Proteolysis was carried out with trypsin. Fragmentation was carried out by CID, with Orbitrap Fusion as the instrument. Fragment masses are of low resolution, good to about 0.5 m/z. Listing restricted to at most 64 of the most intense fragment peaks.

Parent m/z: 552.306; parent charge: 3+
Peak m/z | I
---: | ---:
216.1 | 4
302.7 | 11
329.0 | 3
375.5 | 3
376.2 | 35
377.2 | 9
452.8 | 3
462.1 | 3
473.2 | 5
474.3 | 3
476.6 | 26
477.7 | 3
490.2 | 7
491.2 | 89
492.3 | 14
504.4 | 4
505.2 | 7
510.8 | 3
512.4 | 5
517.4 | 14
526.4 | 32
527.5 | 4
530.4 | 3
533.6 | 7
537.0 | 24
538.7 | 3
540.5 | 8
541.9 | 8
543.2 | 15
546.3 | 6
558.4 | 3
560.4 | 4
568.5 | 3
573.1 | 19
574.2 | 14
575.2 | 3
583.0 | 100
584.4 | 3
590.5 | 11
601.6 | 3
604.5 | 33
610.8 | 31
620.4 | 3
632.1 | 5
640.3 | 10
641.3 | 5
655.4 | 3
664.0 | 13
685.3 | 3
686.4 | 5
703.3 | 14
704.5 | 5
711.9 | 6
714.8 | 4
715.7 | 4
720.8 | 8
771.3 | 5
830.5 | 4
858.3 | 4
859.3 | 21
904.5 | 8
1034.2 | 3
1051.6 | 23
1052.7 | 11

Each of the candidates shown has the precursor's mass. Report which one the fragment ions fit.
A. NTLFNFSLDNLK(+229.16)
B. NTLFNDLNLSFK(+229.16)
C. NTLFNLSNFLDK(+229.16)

Answer: C

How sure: 99%
Marked peaks: 216.1 b2, 302.7 y3^2, 376.2 y1, 377.2 y1 isotope, 452.8 b8^2, 476.6 y6^2 or b4, 491.2 y2, 492.3 y2 isotope, 517.4 b9-H2O^2, 526.4 b9^2, 533.6 y7^2, 583.0 b10^2, 590.5 y8^2 or b5, 604.5 y3, 640.3 b11^2, 664.0 y9^2, 703.3 b6, 904.5 b8, 1051.6 b9, 1052.7 b9 isotope